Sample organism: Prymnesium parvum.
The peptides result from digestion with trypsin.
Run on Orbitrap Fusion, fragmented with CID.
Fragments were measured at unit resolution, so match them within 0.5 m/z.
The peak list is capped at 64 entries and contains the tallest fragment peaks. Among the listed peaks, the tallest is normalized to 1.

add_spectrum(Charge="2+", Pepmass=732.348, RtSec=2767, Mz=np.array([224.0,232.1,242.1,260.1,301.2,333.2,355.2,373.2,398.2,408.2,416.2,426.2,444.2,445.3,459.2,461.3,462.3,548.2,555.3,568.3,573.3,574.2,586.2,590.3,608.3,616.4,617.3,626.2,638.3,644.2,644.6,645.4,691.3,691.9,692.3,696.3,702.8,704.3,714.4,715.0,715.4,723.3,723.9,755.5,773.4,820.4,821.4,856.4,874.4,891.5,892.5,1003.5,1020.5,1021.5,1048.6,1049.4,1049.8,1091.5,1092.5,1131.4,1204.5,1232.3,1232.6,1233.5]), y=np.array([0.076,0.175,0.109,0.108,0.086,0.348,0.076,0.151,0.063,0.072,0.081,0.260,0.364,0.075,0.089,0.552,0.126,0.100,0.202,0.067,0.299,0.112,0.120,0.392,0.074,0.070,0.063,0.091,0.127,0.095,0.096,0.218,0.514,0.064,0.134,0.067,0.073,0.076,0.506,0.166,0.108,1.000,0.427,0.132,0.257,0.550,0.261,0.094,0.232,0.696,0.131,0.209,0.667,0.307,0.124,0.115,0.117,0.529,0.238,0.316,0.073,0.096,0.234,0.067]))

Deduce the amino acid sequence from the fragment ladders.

With m/z 732.348 and charge 2+, the precursor has a neutral mass of 1462.681 Da.

y series, C-terminal residue first, counted from water plus a proton (19.018):
y ion 333.2: +314.2 = a gap (could be K/Q + W, in either order)
y ion 461.3: +128.1 = K/Q
y ion 590.3: +129.0 = E
y ion 691.3: +101.0 = T
y ion 820.4: +129.1 = E
y ion 891.5: +71.1 = A
y ion 1020.5: +129.0 = E
y ion 1091.5: +71.0 = A
Last y ion to MH+: 372.2 = possibly W + W

In the b series, reading runs from the N-terminus and begins at a proton (1.007):
b ion 260.1: +259.1 = a gap (could be C(+57.02) + V, or K/Q + M, in either order)
b ion 373.2: +113.1 = L/I
b ion 444.2: +71.0 = A
b ion 573.3: +129.1 = E
b ion 644.2: +70.9 = A
b ion 773.4: +129.2 = E
b ion 874.4: +101.0 = T
b ion 1003.5: +129.1 = E
b ion 1131.4: +127.9 = K/Q
b ion 1232.6: +101.2 = T
Last b -> MH+ - H2O (whole peptide): 213.1 = a gap (could be G + R, or N + V, in either order)

Putting the steps together: [gap 259.1]LAEAETE(K/Q)T[gap 213.1]. This is not a full sequence. L = Leu or Ile.

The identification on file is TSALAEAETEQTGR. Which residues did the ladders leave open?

259.1: TSA, 259.117 by calculation
213.1: GR, 213.123 by calculation
Its calculated mass is 1462.690 Da, and the precursor gives 1462.681.

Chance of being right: 0.99
Fragment assignments: 333.2 (y3+), 461.3 (y4+), 590.3 (y5+), 691.3 (y6+), 820.4 (y7+), 891.5 (y8+), 1020.5 (y9+), 1091.5 (y10+), 638.3 (y12++), 260.1 (b3+), 373.2 (b4+), 444.2 (b5+), 573.3 (b6+), 644.2 (b7+), 773.4 (b8+), 874.4 (b9+), 1003.5 (b10+), 1131.4 (b11+), 1232.6 (b12+), 242.1 (b3-H2O+), 355.2 (b4-H2O+), 426.2 (b5-H2O+), 555.3 (b6-H2O+), 755.5 (b8-H2O+), 856.4 (b9-H2O+), 416.2 (a5+), 616.4 (a7+), 232.1 (y2+ or a3+), 723.3 (parent-H2O++), 445.3 (b5+ isotope), 462.3 (y4+ isotope), 574.2 (b6+ isotope), 821.4 (y7+ isotope), 892.5 (y8+ isotope), 1021.5 (y9+ isotope), 1092.5 (y10+ isotope), 1233.5 (b12+ isotope)